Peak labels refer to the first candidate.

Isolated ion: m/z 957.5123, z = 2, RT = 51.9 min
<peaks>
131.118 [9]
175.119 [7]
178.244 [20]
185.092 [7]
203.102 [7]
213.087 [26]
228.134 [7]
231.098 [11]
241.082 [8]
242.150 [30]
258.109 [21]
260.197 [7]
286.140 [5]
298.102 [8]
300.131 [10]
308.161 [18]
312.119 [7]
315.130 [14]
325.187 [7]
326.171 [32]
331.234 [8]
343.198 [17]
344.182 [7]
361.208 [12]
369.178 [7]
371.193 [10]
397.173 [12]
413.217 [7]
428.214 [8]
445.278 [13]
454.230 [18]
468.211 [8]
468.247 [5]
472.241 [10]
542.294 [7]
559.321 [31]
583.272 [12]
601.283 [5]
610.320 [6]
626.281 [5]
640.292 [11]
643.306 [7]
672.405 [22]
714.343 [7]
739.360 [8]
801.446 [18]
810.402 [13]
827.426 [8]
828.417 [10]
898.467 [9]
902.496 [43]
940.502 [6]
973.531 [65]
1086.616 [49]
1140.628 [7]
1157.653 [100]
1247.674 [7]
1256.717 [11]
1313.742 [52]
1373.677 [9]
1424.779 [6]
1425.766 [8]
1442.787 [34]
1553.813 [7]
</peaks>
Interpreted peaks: 260.197 is y2 +LK, 331.234 is y3 +A, 445.278 is y4 +N, 559.321 is y5 +N, 672.405 is y6 +I, 801.446 is y7 +E, 902.496 is y8 +T, 973.531 is y9 +A, 1086.616 is y10 +L, 1157.653 is y11 +A, 1256.717 is y12 +V, 1313.742 is y13 +G, 1442.787 is y14 +E, 231.098 is b2 +ET, 344.182 is b3 +L, 472.241 is b4 +Q, 601.283 is b5 +E, 828.417 is b8 +GVA, 542.294 is y5-NH3, 1140.628 is y11-NH3, 1424.779 is y14-H2O, 1425.766 is y14-NH3, 1553.813 is y15-NH3, 213.087 is b2-H2O, 326.171 is b3-H2O, 454.230 is b4-H2O, 583.272 is b5-H2O, 640.292 is b6-H2O, 739.360 is b7-H2O, 810.402 is b8-H2O, 203.102 is a2, 228.134 is internal-IN, 242.150 is internal-LQ, 258.109 is internal-QE, 286.140 is internal-EGV, 300.131 is internal-NNA, 315.130 is internal-QEG, 325.187 is internal-TLQ-H2O, 343.198 is internal-TLQ, 371.193 is internal-LQE, 413.217 is internal-INNA, 428.214 is internal-LQEG
Hits: {"ETLQEGVALATEINNALK": "almost certain, 99%"}
PTMs: none | Formula: C82H140N22O30 | Calculated monoisotopic mass: 1913.0106 Da | Cleavages seen: 15 of 17 | Protein match: Triosephosphate isomerase (tpiA, A0A2M8TS90) | Protein positions: 467-484 | Taxon: Prevotella intermedia | Cleavage: one end was not made by the enzyme | Stretches of unproven order: E1-T2, L17-K18

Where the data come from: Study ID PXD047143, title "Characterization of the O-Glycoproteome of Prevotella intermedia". This one is from Prevotella intermedia ATCC 25611 = DSM 20706. Recorded for this sample: strain: ATCC 25611. Peptides were generated by digestion with trypsin. Spectra were recorded on Orbitrap Fusion Lumos using HCD fragmentation.